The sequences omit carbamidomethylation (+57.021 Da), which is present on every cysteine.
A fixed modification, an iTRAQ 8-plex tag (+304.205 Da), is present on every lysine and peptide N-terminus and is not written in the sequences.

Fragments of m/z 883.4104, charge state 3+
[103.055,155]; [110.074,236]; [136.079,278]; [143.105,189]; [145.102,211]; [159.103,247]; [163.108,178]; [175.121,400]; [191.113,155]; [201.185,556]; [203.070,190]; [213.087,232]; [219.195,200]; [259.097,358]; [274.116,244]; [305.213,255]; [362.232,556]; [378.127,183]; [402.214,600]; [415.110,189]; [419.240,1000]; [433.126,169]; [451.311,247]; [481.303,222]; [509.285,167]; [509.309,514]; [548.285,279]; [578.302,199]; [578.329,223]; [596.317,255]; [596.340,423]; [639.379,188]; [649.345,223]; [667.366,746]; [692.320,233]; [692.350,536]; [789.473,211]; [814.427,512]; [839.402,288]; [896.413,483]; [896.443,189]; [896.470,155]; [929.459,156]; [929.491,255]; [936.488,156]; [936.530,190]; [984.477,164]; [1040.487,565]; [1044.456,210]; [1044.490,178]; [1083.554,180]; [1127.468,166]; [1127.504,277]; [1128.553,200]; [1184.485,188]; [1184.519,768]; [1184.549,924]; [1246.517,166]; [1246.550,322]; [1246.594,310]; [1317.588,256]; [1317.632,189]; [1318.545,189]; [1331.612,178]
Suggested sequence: GFSAFDDSDAFGSGSGFGSEPFR 99%
Modified residues: only the fixed ones
Precursor error: +12.2 ppm
Explained intensity: 50%
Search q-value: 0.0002
Measured neutral mass: 2647.209 Da
Fragment annotation: 419.24 [y3] | 1184.52 [y12] | 667.37 [b4] | 402.21 [y3-17] | 1040.49 [y10] | 362.23 [b1] | 509.31 [b2] | 814.43 [b5] | 896.41 [y8] | 596.34 [b3] | 175.12 [y1] | 1246.55 [b9] | 839.40 [y7] | 548.29 [y4] | 1127.50 [y11] | 1317.59 [b10] | 305.21 [whole tag] | 578.33 [b3-18] | 481.30 [a2] | 639.38 [a4] | 378.13 [int(FDD)] | 1044.49 [b7] | 1331.61 [y13] | 929.46 [b6]

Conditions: Taxon: Arachis hypogaea. Digested with trypsin. These spectra were measured on TripleTOF 5600.